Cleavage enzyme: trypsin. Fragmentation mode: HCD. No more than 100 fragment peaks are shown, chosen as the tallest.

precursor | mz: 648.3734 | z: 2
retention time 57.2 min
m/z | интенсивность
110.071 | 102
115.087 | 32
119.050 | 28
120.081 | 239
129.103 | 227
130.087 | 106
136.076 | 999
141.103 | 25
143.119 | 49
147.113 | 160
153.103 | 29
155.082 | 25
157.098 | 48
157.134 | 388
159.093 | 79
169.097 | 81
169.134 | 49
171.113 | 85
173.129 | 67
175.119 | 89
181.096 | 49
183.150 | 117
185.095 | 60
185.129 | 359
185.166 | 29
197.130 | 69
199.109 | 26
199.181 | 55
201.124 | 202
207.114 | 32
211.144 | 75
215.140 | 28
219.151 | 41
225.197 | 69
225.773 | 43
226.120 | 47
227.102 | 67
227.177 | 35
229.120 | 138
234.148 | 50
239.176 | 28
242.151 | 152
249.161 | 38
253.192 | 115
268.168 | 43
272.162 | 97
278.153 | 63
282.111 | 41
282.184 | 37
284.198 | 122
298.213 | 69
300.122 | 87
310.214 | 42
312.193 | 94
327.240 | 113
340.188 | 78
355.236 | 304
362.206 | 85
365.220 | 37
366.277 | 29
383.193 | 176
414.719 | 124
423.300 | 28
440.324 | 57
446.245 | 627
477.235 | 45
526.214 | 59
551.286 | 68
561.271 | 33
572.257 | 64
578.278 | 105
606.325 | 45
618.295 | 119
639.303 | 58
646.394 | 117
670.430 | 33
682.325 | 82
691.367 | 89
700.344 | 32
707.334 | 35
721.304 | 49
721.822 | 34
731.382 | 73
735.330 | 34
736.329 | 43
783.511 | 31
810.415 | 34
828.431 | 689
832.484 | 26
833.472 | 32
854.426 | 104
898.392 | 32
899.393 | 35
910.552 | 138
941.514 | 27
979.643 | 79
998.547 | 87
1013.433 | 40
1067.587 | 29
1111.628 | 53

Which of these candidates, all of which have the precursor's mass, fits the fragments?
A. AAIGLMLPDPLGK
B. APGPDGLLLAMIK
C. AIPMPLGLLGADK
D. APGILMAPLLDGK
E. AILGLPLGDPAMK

Best fit: E
Matched fragment ions of the b and y series: 1 for A, 3 for B, 4 for C, 3 for D and 14 for E.

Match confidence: 0.99
Assigned peaks: 129.103 [y1-H2O] | 130.087 [y1-NH3] | 147.113 [y1] | 157.134 [a2] | 185.129 [b2] | 268.168 [int GLP] | 278.153 [y2] | 284.198 [int ILG] | 298.213 [b3] | 327.240 [a4] | 355.236 [b4] | 383.193 [int PLGD] | 414.719 [y8++] | 446.245 [y4] | 551.286 [int PLGDPA] | 561.271 [y5] | 618.295 [y6] | 731.382 [y7] | 810.415 [y8-H2O] | 828.431 [y8] | 941.514 [y9] | 998.547 [y10] | 1111.628 [y11]
Probably mixed in: DGYPSDPELIYLTDGASK, 3+, precursor 647.64. Ions: 234.148 [y2] | 362.206 [y4] | 477.235 [y5] | 578.278 [y6] | 691.367 [y7] | 854.426 [y8]